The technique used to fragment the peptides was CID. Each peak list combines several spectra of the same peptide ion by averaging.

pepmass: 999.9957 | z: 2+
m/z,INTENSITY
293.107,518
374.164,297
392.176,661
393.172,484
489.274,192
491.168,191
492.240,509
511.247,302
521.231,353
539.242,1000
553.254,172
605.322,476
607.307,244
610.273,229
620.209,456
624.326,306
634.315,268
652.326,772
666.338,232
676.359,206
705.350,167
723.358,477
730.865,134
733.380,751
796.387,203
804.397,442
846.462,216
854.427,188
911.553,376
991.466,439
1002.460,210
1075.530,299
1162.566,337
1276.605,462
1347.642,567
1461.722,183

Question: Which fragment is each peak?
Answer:
293.107,b2+
374.164,b3-H2O+
392.176,b3+
393.172,y3+
492.240,y4+
511.247,a4+
521.231,b4-H2O+
539.242,b4+
605.322,y5+
624.326,a5+
634.315,b5-H2O+
652.326,b5+
676.359,y6+
705.350,b6-H2O+
723.358,b6+
730.865,y14++
733.380,y7+
804.397,y15++
846.462,y8+
991.466,parent-NH3++
1075.530,y10+
1162.566,y11+
1276.605,y12+
1347.642,y13+

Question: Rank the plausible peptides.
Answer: EYVFIANSDNLGAIVDMK
Chance of being right: 99%

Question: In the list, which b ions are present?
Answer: b2, b3, b4, b5 and b6.